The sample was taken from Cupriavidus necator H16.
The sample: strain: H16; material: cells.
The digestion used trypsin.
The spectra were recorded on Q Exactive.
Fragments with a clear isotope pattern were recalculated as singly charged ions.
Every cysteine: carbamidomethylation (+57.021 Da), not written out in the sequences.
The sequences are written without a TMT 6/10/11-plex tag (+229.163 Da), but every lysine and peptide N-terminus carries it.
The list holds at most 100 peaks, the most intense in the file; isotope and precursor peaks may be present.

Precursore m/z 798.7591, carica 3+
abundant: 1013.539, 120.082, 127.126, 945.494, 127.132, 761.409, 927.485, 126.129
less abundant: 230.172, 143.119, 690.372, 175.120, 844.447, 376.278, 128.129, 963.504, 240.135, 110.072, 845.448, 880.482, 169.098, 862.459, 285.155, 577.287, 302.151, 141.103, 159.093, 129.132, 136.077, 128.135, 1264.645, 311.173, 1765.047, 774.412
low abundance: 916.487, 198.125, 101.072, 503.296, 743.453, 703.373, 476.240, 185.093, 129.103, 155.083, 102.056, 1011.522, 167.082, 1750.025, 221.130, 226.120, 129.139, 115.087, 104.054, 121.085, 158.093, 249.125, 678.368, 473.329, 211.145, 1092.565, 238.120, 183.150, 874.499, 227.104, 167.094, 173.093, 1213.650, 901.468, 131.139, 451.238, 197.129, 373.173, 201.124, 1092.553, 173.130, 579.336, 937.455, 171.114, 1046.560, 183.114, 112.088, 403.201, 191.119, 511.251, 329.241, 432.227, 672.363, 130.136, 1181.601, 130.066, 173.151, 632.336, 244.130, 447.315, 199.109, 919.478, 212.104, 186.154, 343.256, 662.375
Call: MDTLATTFATVPAAAAETVQR
ID confidence: high
Next best: nothing close
Chemical formula: C101[13C]4H173N26[15N]O34S; Monoisotopic mass: 2393.2464 Da; Backbone bonds with an ion: 14 of 20; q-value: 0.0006; Source protein: Pirin family protein (H16_A0939, Q0KD36); Taxon: Cupriavidus necator; Measured neutral mass: 2393.255 Da
What each peak is:
imm. Q	101.072
imm. E	102.056
imm. M	104.054
imm. R-NH3	112.088
imm. F	120.082
imm. F 13C	121.085
reporter ion	126.129
reporter ion	127.126
reporter ion	127.132
reporter ion	128.129
reporter ion	128.135
reporter ion	129.132
reporter ion	129.139
reporter ion	130.136
reporter ion	131.139
PA-CO internal	141.103
AT-H2O internal	155.083
y1-NH3+	158.093
PA internal	169.098
AT internal	173.093
TV-CO internal	173.130
y1+	175.120
TV-H2O internal	183.114
VP internal	197.129
TV internal	201.124
TF-CO internal	221.130
cleaved tag	230.172
PAA internal	240.135
TF internal	249.125
AAAA internal	285.155
PAAA internal	311.173
AAET internal	373.173
b2+	476.240
y4+	503.296
PAAAAE internal	511.251
b3+	577.287
y5+	632.336
a4+	662.375
b4-H2O+	672.363
b4+	690.372
y6+	703.373
b5+	761.409
y7+	774.412
b6-H2O+	844.447
b6-H2O+ 13C	845.448
b6+	862.459
y9+	916.487
b7-H2O+	945.494
b7+	963.504
y10+	1013.539
b8-H2O+	1092.565
b9+	1181.601
y12+	1213.650
b10-H2O+	1264.645